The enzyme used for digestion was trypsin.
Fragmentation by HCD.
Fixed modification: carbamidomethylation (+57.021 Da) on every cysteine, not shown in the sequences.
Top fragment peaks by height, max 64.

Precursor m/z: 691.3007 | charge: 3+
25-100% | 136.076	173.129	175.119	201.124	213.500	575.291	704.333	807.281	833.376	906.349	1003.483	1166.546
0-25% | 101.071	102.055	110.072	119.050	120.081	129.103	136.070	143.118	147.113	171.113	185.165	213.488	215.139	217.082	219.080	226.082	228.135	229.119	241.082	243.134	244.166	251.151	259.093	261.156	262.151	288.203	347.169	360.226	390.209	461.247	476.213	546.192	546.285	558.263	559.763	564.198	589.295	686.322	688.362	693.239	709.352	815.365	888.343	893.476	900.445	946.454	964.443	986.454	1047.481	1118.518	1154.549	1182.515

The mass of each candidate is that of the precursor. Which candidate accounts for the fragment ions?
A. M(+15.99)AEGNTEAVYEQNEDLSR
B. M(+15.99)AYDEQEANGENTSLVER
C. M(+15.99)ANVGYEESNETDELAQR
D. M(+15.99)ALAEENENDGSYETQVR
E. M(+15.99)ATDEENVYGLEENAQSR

E: M(+15.99)ATDEENVYGLEENAQSR.

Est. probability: 99%
Labelled peaks:
175.119,y(1)
262.151,y(2)
390.209,y(3)
461.247,y(4)
575.291,y(5)
704.333,y(6)
833.376,y(7)
946.454,y(8)
1003.483,y(9)
1166.546,y(10)
219.080,b(2)
564.198,b(5)
693.239,b(6)
807.281,b(7)
906.349,b(8)
558.263,y(5)-NH3
686.322,y(6)-H2O
815.365,y(7)-H2O
986.454,y(9)-NH3
546.192,b(5)-H2O
888.343,b(8)-H2O
143.118,GL-CO internal
171.113,GL internal
215.139,LE-CO internal
217.082,TD internal
241.082,EE-H2O internal
243.134,LE internal
259.093,EE internal
101.071,imm(Q)
102.055,imm(E)
136.076,imm(Y)